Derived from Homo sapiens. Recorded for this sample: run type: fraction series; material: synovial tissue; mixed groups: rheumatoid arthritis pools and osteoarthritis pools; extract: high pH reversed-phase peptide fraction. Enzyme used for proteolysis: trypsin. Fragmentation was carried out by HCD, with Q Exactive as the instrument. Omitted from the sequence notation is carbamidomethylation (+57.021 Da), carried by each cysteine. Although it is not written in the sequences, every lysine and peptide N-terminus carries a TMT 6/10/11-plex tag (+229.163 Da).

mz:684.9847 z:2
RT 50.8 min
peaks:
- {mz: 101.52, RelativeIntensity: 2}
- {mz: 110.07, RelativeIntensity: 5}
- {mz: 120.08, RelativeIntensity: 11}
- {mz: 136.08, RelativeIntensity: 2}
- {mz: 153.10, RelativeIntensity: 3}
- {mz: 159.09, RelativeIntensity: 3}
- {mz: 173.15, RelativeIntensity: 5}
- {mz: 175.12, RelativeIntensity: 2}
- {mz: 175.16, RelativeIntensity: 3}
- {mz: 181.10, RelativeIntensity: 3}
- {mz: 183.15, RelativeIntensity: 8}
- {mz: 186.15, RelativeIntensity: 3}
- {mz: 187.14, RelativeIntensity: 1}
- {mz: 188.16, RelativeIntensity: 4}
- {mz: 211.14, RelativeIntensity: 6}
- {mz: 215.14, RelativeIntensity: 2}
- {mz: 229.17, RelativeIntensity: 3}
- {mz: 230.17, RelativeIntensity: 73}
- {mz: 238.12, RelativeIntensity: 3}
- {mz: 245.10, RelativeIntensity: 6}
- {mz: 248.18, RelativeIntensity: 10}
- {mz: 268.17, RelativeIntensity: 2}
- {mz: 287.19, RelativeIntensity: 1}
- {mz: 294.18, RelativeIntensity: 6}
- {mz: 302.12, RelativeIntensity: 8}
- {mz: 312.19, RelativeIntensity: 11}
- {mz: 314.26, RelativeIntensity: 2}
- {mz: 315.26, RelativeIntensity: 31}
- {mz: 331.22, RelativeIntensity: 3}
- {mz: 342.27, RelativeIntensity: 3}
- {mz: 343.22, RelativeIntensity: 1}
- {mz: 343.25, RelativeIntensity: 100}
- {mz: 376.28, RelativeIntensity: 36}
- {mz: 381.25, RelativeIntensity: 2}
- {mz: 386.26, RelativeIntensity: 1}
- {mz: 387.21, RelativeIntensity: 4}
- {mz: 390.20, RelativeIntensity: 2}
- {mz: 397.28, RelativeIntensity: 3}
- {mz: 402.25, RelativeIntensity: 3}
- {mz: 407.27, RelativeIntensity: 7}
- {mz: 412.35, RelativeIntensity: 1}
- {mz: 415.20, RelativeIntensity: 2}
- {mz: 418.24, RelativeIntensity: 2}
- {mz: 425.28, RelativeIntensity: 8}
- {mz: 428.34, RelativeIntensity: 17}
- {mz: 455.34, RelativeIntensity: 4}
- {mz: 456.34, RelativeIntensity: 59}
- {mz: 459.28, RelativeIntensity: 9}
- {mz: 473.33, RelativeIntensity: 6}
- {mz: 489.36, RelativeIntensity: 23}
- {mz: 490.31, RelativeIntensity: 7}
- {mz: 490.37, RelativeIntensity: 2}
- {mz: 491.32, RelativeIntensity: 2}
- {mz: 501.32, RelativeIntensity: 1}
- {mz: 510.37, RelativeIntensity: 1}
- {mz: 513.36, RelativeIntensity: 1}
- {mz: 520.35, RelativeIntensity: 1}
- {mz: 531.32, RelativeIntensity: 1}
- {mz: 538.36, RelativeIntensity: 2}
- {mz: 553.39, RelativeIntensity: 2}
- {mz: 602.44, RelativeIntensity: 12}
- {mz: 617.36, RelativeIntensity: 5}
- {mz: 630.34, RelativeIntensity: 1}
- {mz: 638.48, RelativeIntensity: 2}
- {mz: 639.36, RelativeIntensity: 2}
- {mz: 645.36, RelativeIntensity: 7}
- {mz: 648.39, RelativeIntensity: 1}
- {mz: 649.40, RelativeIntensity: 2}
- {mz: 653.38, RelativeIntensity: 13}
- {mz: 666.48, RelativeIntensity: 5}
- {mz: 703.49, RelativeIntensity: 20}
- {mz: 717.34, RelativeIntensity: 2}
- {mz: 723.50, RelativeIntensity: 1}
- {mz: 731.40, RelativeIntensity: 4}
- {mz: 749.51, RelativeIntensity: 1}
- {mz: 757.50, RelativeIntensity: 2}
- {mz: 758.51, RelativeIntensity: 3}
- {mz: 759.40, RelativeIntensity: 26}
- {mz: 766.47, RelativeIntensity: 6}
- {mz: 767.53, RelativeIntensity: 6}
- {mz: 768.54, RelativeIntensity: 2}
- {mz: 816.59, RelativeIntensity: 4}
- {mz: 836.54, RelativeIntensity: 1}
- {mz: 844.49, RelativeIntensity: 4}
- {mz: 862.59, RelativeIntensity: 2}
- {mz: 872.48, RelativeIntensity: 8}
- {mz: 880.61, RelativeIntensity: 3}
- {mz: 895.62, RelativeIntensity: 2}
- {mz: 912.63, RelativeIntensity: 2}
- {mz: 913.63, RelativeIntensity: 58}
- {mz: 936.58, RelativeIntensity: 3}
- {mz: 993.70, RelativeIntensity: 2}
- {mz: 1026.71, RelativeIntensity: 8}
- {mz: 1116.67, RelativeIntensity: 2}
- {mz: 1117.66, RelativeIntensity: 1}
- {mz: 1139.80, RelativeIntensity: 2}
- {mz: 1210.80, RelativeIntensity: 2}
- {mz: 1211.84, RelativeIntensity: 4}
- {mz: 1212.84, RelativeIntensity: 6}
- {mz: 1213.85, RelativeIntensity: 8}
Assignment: LIPITIIK (0.99)
Modified residues: only the fixed ones | Theoretical neutral mass: 1367.9522 Da | Intensity explained: 65% | Organism: Homo sapiens
Peak identities: 376.28 [y1]; 489.36 [y2]; 602.44 [y3]; 703.49 [y4]; 913.63 [y6]; 1026.71 [y7]; 343.25 [b1]; 456.34 [b2]; 553.39 [b3]; 666.48 [b4]; 767.53 [b5]; 880.61 [b6]; 895.62 [y6-H2O]; 749.51 [b5-H2O]; 862.59 [b6-H2O]; 315.26 [a1]; 428.34 [a2]; 638.48 [a4]; 183.15 [internal IP-CO]; 187.14 [internal IT-CO]; 211.14 [internal IP]; 215.14 [internal IT]; 294.18 [internal PIT-H2O]; 312.19 [internal PIT]; 425.28 [internal IPIT]; 538.36 [internal PITII]; 230.17 [tag ion]